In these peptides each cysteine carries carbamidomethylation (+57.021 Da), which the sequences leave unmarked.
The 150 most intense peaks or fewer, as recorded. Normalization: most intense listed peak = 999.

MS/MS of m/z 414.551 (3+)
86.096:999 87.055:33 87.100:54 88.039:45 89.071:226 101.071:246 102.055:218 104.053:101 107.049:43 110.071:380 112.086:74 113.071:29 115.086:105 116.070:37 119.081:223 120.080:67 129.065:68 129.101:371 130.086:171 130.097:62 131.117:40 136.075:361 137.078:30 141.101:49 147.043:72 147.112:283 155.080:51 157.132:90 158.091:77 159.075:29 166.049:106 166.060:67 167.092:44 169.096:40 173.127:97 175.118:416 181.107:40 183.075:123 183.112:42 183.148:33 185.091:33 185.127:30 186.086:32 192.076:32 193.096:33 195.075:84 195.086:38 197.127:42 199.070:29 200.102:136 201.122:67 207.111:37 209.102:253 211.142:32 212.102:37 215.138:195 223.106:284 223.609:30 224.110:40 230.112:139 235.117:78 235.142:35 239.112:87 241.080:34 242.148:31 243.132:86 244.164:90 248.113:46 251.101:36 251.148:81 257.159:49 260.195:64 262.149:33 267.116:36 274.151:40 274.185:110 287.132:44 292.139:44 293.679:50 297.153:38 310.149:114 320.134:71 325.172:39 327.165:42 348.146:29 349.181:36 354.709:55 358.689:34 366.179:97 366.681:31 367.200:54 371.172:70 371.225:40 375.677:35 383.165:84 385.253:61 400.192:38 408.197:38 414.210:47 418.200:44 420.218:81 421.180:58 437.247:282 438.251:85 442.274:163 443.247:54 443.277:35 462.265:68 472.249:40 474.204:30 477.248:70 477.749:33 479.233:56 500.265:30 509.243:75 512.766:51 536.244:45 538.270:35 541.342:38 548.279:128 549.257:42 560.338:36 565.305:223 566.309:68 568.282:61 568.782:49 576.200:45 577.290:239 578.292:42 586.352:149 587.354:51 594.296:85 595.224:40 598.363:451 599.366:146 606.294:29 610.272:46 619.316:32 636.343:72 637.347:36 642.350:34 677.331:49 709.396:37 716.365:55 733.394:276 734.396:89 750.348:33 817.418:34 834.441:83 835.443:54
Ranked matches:
1. AQAHTPAQYVR, very high
Modified residues: none | Monoisotopic mass: 1240.6313 Da | Bond coverage: 8 of 10 | Species: Sparus aurata | Precursor neutral mass: 1240.631 Da
Explained peaks:
101.071	Imm-Q
110.071	Imm-H
112.086	Imm-R-NH3
136.075	Imm-Y
137.078	Imm-Y isotope
158.091	y(1)-NH3
175.118	y(1)
183.075	b(2)-NH3
200.102	b(2)
257.159	y(2)-NH3
274.185	y(2)
292.139	internal AHT-H2O
297.153	internal PAQ
310.149	internal AHT
358.689	y(6)-NH3++
367.200	y(6)++
408.197	b(4)
420.218	y(3)-NH3
437.247	y(3)
438.251	y(3) isotope
477.248	y(8)-H2O++
477.749	y(8)-H2O++ isotope
509.243	b(5)
512.766	y(9)-H2O++
548.279	y(4)-NH3
565.305	y(4)
566.309	y(4) isotope
577.290	y(10)-NH3++
606.294	b(6)
619.316	y(5)-NH3
636.343	y(5)
637.347	y(5) isotope
677.331	b(7)
716.365	y(6)-NH3
733.394	y(6)
734.396	y(6) isotope
817.418	y(7)-NH3
834.441	y(7)
835.443	y(7) isotope

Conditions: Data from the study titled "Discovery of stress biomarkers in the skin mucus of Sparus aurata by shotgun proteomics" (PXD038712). The sample derives from Sparus aurata. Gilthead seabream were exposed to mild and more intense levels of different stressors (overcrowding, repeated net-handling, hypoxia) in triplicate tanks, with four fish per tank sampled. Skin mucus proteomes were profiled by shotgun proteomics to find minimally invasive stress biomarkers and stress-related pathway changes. Experimental condition: material: skin mucus; treatment: hypoxia. Proteins were digested with trypsin. Recorded on Q Exactive.